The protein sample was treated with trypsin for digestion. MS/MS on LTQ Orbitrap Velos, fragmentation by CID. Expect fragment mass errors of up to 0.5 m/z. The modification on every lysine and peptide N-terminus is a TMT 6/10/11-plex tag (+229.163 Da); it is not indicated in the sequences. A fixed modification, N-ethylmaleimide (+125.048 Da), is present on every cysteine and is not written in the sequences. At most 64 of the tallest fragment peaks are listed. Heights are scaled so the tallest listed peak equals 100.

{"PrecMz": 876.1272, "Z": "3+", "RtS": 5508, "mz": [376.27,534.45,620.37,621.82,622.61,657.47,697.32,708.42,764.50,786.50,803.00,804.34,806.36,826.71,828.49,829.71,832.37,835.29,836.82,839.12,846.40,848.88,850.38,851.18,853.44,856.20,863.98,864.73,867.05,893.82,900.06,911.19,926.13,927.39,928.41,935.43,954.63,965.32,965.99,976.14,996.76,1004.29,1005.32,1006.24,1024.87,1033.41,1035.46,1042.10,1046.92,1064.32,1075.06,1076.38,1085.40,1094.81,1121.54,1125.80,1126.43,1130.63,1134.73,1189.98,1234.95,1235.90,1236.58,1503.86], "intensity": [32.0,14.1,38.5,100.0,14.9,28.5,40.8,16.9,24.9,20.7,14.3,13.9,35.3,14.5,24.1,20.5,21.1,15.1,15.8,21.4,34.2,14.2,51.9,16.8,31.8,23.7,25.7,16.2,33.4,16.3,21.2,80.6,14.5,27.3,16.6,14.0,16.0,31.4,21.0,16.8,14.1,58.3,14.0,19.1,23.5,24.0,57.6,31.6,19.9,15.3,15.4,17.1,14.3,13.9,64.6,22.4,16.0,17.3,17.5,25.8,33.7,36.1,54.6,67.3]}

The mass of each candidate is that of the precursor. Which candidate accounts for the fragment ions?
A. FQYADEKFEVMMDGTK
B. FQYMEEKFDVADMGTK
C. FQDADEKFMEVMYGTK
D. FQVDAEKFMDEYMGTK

Option C: FQDADEKFMEVMYGTK. b and y ions that find a matching peak: 6 for A, 9 for B, 17 for C and 9 for D.

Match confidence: 99%
Ion assignments: 911.19 -> y11^2 | 1004.29 -> y13^2 | 850.38 -> b10^2 | 697.32 -> y4 | 620.37 -> b3 | 806.36 -> b5 | 846.40 -> y10^2 | 376.27 -> y1 | 965.32 -> b12^2 | 927.39 -> y6 | 828.49 -> y5 | 1125.80 -> y15^2 | 900.06 -> b11^2 | 1046.92 -> b13^2 | 928.41 -> y6 M+1 | 1126.43 -> b15^2 | 534.45 -> y3 | 935.43 -> b6